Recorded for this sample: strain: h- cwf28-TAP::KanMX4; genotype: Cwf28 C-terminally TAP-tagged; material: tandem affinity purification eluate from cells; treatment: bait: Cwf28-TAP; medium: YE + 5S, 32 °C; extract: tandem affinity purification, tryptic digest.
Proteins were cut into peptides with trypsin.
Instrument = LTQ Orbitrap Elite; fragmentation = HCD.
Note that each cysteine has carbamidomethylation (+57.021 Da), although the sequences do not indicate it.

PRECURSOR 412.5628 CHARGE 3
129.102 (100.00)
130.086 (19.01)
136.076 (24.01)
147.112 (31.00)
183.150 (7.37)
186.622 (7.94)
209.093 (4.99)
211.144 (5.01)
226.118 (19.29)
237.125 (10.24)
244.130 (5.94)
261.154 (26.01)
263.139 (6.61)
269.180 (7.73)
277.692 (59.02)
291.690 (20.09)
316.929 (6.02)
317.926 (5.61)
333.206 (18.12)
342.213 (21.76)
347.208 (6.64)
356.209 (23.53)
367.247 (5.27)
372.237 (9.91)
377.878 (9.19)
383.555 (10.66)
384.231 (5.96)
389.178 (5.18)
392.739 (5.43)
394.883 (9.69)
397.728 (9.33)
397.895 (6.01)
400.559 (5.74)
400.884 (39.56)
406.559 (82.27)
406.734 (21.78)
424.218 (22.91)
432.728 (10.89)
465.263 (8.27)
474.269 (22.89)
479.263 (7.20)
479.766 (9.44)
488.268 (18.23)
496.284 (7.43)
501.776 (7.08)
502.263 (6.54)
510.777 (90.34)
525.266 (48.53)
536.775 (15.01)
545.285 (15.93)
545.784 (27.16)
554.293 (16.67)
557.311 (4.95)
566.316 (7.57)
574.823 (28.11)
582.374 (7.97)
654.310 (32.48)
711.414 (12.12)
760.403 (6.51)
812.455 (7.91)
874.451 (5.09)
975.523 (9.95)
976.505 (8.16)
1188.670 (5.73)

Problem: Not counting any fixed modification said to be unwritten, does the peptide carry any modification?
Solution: No modifications to list.

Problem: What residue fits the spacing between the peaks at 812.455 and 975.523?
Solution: A gap of 163.068 fits tyrosine (Y), residue mass 163.063.

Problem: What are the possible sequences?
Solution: SKRPIETYNK 99%

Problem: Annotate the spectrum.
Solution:
m/z 129.102: y1-H2O
m/z 130.086: y1-NH3
m/z 136.076: Y immonium
m/z 147.112: y1
m/z 183.150: PI-CO internal
m/z 186.622: b3++
m/z 211.144: PI internal
m/z 244.130: y2-NH3
m/z 261.154: y2
m/z 263.139: y4++
m/z 291.690: b5++
m/z 347.208: b6-H2O++
m/z 356.209: b6++
m/z 367.247: RPI internal
m/z 372.237: b3
m/z 397.728: b7-H2O++
m/z 406.559: p-H2O+++
m/z 406.734: b7++
m/z 424.218: y3
m/z 432.728: y7++
m/z 479.263: b8-H2O++
m/z 488.268: b8++
m/z 496.284: RPIE internal
m/z 501.776: y8-H2O++
m/z 502.263: y8-NH3++
m/z 510.777: y8++
m/z 525.266: y4
m/z 536.775: b9-NH3++
m/z 545.285: b9++
m/z 566.316: y9-NH3++
m/z 574.823: y9++
m/z 582.374: b5
m/z 654.310: y5
m/z 711.414: b6
m/z 812.455: b7
m/z 975.523: b8

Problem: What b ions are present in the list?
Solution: b3, b5, b6, b7, b8 and b9.

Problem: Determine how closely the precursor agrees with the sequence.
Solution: Using the theoretical m/z of 412.5629, one obtains an error of -0.3 ppm.

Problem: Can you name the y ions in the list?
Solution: y1, y2, y3, y4, y5, y7, y8 and y9.

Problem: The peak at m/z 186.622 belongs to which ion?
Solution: m/z 186.622 represents b3++, namely the first 3 residues (SKR), charge 2+.